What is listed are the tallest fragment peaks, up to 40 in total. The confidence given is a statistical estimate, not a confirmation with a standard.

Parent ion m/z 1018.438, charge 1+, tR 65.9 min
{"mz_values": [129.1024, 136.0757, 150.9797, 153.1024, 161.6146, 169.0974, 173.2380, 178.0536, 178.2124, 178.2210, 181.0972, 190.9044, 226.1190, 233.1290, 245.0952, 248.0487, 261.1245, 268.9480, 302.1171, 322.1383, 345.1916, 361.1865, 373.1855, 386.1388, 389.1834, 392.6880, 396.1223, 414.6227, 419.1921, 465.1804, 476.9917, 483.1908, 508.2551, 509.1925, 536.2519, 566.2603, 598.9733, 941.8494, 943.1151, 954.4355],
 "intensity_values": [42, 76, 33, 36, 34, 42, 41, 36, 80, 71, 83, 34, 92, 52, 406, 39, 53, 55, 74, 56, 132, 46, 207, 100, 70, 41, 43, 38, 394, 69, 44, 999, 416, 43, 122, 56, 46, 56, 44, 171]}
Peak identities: 483.1908 = y4, 508.2551 = a5, 419.1921 = y4-CH4SO, 373.1855 = int PAGF, 954.4355 = p-CH4SO, 536.2519 = b5, 386.1388 = y3, 226.1190 = int PAG, 136.0757 = Y immonium, 302.1171 = int PM(+15.99)G, 389.1834 = b4, 465.1804 = y4-H2O, 566.2603 = y5-CH4SO, 322.1383 = y3-CH4SO, 261.1245 = b2, 233.1290 = a2, 361.1865 = a4
Putative IDs:
1. YPAGFPM(+15.99)GY - confident, 98%
Elemental formula: C49H63N9O13S | Monoisotopic mass: 1017.4266 Da | Cleavages seen: 4 of 8 | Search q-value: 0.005 | Protein: Myelin-associated neurite-outgrowth inhibitor (FAM168B, A1KXE4) | Location: 22-30 | Neutral mass: 1017.431 Da

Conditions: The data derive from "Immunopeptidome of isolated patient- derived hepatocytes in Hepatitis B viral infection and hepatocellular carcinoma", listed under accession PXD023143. Derived from Homo sapiens. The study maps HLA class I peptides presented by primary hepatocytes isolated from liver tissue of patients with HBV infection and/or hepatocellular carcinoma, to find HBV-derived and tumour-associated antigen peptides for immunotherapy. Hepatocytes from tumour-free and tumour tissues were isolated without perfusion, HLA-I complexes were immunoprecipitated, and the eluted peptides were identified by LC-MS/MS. Conditions of this sample: extract: HLA-I bound peptides (immunoprecipitation). Data were acquired on peptides that had not been treated with a protease. The peptide ions were fragmented by HCD; the mass spectrometer was Orbitrap Fusion Lumos.